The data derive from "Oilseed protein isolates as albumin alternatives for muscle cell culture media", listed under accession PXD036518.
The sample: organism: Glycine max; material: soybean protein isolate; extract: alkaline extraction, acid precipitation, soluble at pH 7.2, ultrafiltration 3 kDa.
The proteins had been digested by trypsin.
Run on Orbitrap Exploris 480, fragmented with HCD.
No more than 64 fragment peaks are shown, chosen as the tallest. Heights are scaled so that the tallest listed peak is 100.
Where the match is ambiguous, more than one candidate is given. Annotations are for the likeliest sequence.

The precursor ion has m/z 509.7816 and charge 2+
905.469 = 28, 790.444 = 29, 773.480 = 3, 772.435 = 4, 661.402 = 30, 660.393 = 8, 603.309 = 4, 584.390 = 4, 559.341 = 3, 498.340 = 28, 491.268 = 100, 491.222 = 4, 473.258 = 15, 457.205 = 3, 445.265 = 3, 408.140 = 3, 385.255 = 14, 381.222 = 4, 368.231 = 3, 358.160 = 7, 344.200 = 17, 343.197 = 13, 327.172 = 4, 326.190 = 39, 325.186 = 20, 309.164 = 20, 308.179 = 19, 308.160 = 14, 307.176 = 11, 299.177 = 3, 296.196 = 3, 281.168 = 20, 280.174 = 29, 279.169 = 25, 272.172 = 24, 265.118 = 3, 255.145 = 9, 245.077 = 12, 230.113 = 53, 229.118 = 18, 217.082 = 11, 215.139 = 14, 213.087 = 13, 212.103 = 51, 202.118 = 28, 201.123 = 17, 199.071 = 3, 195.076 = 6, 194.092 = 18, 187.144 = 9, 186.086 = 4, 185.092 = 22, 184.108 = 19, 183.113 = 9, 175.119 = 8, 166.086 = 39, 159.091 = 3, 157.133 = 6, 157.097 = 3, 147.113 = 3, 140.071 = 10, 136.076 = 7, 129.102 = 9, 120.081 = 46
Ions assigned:
661.40	y5
790.44	y6
905.47	y7
498.34	y4
272.17	y2
229.12	b2
201.12	a2
385.26	y3
255.15	y2-NH3
175.12	y1
358.16	b3
136.08	imm. Y
772.44	y6-H2O
408.14	internal DEY
368.23	y3-NH3
Peptide call: LDEYLLPR, probability 99%
Mods: none
Chemical formula: C47H75N11O14
Intensity explained: 23%
Bond coverage: 7 of 7
Observed mass: 1017.549 Da